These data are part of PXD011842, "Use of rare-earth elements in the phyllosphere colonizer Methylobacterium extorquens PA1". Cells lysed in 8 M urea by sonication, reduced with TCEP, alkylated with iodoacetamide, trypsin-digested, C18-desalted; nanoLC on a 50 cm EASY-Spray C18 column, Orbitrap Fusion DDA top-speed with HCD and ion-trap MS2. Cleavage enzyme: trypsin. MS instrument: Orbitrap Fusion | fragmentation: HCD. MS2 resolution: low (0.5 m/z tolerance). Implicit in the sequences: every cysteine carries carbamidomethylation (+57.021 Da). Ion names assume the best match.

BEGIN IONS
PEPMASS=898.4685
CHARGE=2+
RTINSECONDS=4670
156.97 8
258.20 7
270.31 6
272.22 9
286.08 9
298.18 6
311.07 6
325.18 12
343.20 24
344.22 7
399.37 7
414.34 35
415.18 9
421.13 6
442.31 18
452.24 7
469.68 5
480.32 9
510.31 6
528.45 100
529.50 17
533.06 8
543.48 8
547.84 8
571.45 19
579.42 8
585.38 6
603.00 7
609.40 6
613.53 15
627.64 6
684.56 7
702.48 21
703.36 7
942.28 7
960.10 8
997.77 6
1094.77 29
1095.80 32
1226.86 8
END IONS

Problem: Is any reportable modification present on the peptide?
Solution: No.

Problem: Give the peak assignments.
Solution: 528.45: y5, 627.64: y6, 997.77: y9, 1094.77: y10, 547.84: y10^2+, 613.53: y11^2+, 286.08: b3, 343.20: b4, 442.31: b5, 571.45: b6, 702.48: b7, 510.31: y5-H2O, 609.40: y6-H2O, 325.18: b4-H2O, 684.56: b7-H2O, 543.48: a6, 414.34: a5 or y4-NH3, 529.50: y5 isotope, 703.36: b7 isotope

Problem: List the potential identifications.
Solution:
- GDLGVEMPLEQVPGVQK: 99%

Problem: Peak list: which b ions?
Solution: b3, b4, b5, b6 and b7.